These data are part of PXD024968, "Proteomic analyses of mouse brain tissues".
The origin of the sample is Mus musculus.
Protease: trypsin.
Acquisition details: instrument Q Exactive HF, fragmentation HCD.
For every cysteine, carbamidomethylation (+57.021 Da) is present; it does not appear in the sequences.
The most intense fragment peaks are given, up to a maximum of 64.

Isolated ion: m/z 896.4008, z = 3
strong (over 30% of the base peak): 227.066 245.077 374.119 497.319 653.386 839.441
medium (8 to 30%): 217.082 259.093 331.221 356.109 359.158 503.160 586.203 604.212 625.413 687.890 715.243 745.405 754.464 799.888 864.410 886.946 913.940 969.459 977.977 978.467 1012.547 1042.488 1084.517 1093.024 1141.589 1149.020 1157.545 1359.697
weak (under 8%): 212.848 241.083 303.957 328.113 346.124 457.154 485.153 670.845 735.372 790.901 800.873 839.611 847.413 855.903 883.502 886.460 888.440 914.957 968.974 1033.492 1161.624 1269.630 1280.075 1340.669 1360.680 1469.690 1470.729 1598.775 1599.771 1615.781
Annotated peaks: 497.319 (y4), 625.413 (y5), 754.464 (y6), 883.502 (y7), 1012.547 (y8), 1141.589 (y9), 1269.630 (y10), 1340.669 (y11), 670.845 (y11++), 735.372 (y12++), 1598.775 (y13), 799.888 (y13++), 864.410 (y14++), 913.940 (y15++), 977.977 (y16++), 1042.488 (y17++), 1093.024 (y18++), 1157.545 (y19++), 245.077 (b2), 374.119 (b3), 503.160 (b4), 604.212 (b5), 855.903 (y14-NH3++), 968.974 (y16-H2O++), 969.459 (y16-NH3++), 1033.492 (y17-H2O++), 1084.517 (y18-NH3++), 1149.020 (y19-NH3++), 227.066 (b2-H2O), 356.109 (b3-H2O), 485.153 (b4-H2O), 586.203 (b5-H2O), 715.243 (b6-H2O), 217.082 (a2), 346.124 (a3), 241.083 (internal EE-H2O), 259.093 (internal EE), 359.158 (internal TEQ), 1599.771 (y13 isotope)
ID: [Acetyl]-SDEETEQVEEEAQEEEEKPRPK
Confidence in the match: secure, 99%
Modified residues: acetylation on the N-terminus
Molecular formula: C109H171N29O50
Calculated mass: 2686.1730 Da
Bonds covered: 17 of 21
Precursor neutral mass: 2686.181 Da
Stretches of unproven order: S1-D2, P19-K22